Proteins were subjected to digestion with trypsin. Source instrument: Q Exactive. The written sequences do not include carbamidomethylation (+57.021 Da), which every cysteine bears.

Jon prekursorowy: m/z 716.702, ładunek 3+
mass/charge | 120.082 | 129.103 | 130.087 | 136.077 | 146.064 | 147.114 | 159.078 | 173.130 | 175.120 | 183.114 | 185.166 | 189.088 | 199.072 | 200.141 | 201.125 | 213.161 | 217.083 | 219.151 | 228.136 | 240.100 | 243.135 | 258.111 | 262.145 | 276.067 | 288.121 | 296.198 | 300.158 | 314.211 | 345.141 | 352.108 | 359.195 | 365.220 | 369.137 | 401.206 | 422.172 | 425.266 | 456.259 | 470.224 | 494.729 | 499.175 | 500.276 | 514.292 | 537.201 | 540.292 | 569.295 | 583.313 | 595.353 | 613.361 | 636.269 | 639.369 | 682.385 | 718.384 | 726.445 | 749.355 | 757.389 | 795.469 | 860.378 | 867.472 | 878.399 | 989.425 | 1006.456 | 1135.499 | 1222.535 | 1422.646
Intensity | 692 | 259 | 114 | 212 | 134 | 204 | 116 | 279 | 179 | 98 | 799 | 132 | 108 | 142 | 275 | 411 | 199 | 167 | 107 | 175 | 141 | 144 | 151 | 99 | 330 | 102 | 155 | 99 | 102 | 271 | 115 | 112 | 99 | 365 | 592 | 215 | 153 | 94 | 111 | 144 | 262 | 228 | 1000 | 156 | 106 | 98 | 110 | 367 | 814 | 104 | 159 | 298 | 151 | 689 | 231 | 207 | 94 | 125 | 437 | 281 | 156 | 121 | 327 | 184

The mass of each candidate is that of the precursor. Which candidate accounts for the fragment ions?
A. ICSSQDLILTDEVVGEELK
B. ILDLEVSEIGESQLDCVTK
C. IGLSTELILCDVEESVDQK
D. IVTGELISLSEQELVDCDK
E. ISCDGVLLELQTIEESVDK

It's D: IVTGELISLSEQELVDCDK.

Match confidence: very high
Peak labels: 537.201: y4+, 636.269: y5+, 185.166: a2+, 749.355: y6+, 422.172: y3+, 878.399: y7+, 213.161: b2+, 613.361: b6+, 401.206: internal-TGEL, 288.121: internal-TGE, 1222.535: y10+, 989.425: y8-NH3+, 173.130: internal-VT-CO, 201.125: internal-VT, 500.276: b5+, 129.103: y1-H2O+, 795.469: b8-H2O+, 147.114: y1+, 217.083: internal-SE, 1422.646: y12+, 240.100: internal-EQ-H2O, 1006.456: y8+, 300.158: internal-GEL, 726.445: b7+, 262.145: y2+, 258.111: internal-EQ, 243.135: internal-EL, 189.088: internal-SE-CO, 1135.499: y9+, 159.078: internal-TG, 130.087: y1-NH3+, 494.729: y8-H2O++, 595.353: b6-H2O+, 199.072: internal-SE-H2O, 296.198: b3-H2O+, 345.141: internal-SEQ, 276.067: internal-DC, 314.211: b3+, 183.114: internal-VT-H2O, 860.378: y7-H2O+